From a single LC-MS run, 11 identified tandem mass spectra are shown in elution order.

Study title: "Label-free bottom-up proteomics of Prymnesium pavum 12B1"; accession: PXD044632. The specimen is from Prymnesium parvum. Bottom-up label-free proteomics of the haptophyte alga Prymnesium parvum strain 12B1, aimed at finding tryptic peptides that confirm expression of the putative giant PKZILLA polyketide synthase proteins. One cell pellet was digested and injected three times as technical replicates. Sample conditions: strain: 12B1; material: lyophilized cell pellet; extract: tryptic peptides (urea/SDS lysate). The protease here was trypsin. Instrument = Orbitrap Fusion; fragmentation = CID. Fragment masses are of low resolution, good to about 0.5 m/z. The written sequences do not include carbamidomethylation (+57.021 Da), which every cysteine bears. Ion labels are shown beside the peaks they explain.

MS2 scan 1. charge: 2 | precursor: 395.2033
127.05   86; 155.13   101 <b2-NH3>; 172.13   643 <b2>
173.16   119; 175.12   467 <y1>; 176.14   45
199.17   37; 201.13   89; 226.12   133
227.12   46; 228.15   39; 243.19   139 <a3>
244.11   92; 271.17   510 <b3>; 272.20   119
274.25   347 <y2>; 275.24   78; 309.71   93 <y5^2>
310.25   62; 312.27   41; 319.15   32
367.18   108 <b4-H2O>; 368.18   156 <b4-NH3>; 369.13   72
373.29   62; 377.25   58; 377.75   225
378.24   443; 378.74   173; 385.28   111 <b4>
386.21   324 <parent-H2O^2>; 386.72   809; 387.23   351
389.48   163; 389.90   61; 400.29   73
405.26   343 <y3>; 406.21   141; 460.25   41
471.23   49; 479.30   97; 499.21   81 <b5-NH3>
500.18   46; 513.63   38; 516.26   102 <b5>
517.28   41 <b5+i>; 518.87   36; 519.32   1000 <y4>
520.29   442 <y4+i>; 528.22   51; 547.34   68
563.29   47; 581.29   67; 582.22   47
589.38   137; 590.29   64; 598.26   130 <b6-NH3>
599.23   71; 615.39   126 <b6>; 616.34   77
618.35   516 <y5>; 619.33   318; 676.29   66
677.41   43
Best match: GNVNMVR, 99%

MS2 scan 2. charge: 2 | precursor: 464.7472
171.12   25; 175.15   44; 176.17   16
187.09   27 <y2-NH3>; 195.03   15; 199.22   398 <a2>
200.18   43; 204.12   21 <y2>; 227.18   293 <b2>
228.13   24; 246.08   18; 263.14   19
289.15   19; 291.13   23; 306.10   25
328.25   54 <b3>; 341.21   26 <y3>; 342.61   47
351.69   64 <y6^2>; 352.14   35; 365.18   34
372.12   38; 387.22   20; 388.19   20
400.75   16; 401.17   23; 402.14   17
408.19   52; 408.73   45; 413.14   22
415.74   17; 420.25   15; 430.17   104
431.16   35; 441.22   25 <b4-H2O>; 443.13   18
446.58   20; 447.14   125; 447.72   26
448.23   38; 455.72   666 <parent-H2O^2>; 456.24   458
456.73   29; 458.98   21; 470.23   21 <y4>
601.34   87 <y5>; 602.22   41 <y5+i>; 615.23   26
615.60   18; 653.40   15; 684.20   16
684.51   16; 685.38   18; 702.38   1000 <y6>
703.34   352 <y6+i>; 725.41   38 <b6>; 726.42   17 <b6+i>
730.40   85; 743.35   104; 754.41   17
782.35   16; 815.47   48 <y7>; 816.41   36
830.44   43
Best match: ILTMEHGK, 99%

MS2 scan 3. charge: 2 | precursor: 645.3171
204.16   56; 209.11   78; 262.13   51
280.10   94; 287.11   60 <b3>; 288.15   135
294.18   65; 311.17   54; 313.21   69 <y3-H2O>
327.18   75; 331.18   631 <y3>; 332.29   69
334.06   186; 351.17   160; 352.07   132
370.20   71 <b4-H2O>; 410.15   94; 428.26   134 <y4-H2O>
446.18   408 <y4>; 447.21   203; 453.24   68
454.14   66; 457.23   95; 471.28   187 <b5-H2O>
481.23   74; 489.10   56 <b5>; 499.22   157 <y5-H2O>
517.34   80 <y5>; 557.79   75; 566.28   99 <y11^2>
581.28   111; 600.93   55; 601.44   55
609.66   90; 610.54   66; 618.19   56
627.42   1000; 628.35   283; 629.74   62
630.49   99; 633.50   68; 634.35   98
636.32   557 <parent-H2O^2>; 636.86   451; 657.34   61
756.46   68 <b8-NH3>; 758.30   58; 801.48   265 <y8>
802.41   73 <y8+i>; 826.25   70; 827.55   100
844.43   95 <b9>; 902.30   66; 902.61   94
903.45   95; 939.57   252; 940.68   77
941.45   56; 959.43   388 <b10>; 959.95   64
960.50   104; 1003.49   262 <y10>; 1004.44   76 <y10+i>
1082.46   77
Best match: TGQTTGNLADPSK, 99%

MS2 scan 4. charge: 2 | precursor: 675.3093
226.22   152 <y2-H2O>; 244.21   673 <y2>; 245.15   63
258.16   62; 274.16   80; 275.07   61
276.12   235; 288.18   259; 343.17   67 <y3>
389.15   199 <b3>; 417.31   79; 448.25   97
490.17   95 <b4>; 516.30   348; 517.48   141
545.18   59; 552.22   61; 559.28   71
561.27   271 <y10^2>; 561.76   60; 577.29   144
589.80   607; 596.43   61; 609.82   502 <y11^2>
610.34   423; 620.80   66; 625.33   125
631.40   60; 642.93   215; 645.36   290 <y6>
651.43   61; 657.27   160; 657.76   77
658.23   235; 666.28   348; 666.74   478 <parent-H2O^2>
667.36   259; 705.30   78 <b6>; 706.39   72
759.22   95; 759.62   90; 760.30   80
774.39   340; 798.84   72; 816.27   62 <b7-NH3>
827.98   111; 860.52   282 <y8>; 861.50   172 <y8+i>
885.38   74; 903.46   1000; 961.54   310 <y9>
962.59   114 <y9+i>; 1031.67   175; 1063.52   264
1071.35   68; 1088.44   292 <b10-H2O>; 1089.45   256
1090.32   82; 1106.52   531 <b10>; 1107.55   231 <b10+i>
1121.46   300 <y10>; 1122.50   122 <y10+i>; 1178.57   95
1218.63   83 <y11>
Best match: MPCTTNQSSVPK, 99%

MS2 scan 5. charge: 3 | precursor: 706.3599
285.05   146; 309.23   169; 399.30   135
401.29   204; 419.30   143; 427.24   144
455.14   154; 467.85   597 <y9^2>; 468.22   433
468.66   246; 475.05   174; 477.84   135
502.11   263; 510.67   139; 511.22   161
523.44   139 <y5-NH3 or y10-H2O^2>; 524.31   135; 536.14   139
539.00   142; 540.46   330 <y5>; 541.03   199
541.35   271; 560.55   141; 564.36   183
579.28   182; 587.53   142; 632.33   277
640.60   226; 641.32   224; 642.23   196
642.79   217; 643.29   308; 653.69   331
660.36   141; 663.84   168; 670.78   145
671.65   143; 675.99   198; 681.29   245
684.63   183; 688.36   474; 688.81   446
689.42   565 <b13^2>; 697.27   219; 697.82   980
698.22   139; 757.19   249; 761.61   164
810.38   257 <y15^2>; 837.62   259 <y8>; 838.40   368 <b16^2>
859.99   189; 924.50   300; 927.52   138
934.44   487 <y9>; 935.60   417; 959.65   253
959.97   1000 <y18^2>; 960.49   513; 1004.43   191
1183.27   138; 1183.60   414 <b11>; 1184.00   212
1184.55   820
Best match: AKAEVEEPAEEPPAEPPAKK, 90%

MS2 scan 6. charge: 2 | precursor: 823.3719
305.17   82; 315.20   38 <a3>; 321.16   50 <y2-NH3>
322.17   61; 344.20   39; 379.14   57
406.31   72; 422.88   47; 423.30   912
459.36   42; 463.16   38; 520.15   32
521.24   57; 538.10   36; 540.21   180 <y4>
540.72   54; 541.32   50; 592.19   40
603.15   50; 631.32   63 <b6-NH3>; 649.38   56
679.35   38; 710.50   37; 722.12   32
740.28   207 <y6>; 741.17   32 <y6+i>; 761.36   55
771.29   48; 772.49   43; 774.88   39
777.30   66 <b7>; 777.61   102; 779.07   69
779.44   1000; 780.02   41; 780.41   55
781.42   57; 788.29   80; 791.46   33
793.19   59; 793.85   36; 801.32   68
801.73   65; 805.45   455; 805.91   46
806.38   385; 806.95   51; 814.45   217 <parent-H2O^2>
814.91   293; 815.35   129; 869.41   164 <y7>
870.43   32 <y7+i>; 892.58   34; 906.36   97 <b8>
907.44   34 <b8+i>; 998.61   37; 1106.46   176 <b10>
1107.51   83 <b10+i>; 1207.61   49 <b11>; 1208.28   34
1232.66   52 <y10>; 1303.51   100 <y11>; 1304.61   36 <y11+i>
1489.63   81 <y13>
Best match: RGEASFEEAETTYR, 99%

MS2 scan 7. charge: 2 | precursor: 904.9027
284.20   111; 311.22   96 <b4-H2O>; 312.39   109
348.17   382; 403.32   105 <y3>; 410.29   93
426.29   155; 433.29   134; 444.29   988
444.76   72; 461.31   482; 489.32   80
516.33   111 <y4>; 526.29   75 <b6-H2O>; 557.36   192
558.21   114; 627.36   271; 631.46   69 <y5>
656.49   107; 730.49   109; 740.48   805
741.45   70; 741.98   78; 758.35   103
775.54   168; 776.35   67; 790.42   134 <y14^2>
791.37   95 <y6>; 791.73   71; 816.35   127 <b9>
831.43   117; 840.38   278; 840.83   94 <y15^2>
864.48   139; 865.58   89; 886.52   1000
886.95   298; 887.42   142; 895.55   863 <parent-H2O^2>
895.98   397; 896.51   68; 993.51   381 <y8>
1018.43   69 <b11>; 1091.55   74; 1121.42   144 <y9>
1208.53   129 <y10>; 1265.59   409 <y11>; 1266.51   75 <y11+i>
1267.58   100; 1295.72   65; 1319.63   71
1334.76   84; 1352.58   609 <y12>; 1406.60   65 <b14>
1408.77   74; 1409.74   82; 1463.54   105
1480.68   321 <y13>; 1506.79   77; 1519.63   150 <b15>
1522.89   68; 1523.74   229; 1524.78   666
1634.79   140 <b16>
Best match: GATVQSGSQSDCDLLDR, 99%

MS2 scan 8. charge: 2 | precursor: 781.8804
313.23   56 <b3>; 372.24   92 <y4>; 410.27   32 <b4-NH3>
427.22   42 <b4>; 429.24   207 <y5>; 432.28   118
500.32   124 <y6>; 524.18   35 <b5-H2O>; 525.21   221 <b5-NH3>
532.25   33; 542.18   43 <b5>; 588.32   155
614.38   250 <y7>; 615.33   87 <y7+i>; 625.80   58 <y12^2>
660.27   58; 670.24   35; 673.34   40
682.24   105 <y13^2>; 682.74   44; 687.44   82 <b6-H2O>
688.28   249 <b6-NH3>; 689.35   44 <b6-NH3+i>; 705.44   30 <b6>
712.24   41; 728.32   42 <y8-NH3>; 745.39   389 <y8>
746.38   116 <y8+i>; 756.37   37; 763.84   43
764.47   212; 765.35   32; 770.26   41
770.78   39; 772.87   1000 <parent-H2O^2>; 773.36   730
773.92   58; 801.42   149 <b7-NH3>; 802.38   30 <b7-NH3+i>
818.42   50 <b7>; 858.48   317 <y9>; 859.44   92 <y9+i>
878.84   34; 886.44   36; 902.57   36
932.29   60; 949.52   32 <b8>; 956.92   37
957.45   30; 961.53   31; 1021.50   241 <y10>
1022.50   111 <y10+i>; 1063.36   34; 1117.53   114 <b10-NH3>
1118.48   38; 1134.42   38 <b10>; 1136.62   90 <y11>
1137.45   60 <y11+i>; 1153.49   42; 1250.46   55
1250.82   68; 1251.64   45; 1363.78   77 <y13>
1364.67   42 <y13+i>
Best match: QALNDYLMNAGPGAK, 99%

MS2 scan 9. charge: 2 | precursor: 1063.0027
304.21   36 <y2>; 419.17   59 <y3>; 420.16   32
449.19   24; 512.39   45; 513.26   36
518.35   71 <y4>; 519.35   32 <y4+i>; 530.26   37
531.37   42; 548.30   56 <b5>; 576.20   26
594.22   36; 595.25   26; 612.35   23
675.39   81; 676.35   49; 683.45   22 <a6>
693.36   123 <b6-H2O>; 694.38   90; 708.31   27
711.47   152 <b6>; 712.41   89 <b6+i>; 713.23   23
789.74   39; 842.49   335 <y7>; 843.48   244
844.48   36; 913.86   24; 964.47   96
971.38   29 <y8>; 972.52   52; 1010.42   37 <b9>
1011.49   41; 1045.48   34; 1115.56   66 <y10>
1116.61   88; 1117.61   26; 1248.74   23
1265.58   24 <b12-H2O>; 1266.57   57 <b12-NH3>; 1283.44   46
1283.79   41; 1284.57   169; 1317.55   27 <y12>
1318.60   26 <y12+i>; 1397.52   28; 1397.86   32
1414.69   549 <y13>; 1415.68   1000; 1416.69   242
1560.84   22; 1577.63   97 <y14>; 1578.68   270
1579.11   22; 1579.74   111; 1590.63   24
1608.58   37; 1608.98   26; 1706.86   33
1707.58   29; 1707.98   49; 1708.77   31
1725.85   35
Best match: VVTTFYPSDGSEPQVVDER, 99%

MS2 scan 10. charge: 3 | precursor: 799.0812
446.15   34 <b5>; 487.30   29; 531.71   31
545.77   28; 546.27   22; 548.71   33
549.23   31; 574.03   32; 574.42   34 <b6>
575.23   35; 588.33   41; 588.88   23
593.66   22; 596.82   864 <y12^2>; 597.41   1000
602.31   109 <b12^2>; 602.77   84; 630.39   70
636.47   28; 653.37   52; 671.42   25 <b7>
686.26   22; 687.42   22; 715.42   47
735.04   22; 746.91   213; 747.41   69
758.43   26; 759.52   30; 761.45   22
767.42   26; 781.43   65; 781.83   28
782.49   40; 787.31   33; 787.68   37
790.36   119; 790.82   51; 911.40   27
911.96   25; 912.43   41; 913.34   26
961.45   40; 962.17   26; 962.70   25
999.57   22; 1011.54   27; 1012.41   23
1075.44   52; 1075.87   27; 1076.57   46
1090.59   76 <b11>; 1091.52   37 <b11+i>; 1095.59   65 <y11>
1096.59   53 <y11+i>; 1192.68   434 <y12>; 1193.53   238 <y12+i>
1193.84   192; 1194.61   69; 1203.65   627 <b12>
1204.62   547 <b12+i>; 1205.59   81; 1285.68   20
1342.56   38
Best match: MDAGAKPGQSFIPPPNINAGATLK, 90%

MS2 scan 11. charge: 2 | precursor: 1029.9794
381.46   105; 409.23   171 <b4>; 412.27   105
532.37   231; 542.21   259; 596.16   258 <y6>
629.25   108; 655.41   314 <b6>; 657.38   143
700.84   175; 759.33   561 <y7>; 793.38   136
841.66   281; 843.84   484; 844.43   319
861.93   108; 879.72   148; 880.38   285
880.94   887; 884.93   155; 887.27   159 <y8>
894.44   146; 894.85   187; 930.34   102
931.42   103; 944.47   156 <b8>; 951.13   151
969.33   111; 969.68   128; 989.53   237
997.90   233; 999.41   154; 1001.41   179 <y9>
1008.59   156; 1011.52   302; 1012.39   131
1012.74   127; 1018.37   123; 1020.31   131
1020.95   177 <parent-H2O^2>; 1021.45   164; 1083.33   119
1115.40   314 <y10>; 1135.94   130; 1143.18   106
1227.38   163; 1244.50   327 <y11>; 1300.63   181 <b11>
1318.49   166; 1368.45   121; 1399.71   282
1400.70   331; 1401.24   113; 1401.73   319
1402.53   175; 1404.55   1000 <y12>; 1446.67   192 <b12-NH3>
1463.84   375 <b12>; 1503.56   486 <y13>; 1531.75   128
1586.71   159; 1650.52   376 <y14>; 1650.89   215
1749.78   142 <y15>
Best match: LPVVFVCENNQYGM(ox)GTSK, 99%